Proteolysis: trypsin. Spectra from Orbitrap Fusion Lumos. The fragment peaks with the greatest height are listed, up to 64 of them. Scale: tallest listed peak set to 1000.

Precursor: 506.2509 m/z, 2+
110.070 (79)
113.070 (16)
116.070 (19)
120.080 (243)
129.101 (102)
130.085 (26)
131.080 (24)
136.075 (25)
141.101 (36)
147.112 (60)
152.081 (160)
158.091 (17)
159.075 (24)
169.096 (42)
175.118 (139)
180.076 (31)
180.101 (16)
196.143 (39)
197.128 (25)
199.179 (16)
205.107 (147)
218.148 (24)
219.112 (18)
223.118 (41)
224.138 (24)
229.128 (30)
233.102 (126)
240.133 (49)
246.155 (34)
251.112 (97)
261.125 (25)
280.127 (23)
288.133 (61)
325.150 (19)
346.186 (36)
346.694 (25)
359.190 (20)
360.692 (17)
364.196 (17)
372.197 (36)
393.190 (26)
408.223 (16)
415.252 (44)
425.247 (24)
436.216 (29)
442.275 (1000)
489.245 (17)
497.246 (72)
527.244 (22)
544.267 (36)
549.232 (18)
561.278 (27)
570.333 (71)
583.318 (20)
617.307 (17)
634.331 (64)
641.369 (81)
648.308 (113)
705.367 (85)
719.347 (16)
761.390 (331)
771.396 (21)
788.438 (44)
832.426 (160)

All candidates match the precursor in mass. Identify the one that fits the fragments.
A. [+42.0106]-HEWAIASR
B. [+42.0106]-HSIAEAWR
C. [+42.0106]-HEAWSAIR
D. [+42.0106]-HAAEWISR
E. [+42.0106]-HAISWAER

[+42.0106]-HAISWAER, labeled E. How many b and y ions does each candidate match? 3 for A, 4 for B, 3 for C, 5 for D and 8 for E.

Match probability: 0.85
Peak assignments:
* 761.390 = y6
* 832.426 = y7
* 152.081 = a1
* 175.118 = y1
* 233.102 = b2-H2O
* 648.308 = y5
* 251.112 = b2
* 110.070 = immonium H
* 497.246 = precursor-H2O 2+
* 223.118 = a2
* 346.186 = b3-H2O
* 372.197 = y6-H2O 2+
* 180.076 = b1
* 561.278 = y4
* 364.196 = b3
* 158.091 = y1-NH3